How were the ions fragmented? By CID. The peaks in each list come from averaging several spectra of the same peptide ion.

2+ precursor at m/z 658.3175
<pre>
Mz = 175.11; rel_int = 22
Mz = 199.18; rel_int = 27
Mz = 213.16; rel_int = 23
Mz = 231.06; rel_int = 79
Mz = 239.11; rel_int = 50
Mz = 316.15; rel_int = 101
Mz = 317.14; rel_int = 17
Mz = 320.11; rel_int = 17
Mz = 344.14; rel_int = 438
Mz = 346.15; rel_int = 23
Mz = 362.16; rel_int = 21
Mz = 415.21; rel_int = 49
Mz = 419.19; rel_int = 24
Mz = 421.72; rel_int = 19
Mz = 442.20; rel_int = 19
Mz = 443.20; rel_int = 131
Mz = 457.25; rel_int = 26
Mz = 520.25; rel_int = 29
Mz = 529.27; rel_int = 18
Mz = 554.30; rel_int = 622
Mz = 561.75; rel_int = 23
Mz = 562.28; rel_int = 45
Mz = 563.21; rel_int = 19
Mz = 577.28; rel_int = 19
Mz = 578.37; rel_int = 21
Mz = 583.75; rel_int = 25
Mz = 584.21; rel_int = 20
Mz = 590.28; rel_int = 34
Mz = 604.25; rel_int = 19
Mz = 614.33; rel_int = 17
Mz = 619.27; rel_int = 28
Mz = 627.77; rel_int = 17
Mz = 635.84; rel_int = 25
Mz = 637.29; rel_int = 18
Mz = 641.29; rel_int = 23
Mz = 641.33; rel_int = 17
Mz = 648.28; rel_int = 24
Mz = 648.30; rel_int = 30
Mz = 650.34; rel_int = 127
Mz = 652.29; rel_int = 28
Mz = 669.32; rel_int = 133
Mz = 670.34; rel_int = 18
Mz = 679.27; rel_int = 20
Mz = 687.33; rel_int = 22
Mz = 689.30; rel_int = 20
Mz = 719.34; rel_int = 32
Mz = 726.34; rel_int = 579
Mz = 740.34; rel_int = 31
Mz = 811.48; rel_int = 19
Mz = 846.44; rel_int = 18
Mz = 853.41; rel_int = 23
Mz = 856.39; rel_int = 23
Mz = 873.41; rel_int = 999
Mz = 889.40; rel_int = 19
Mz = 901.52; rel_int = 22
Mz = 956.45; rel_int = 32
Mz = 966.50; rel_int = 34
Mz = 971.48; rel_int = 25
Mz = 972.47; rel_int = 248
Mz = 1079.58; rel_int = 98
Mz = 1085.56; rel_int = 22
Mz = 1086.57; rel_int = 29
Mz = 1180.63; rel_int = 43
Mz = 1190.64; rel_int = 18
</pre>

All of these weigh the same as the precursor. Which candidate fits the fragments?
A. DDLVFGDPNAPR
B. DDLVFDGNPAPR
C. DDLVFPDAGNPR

The answer is A. Matched b and y ions stand at 12 for A, 10 for B and 10 for C.

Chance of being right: 0.99
Annotation:
y1	175.11
y4	457.25
y5	554.30
y6	669.32
y7	726.34
y8	873.41
y9	972.47
y10	1085.56
b2	231.06
b3	344.14
b4	443.20
b5	590.28
y6-17	652.29
y8-17	856.39
a3	316.15
a4	415.21
a5	562.28
internal-LV	213.16
internal-FGD	320.11
internal-VFGD	419.19
y6 M+1	670.34
y10 M+1	1086.57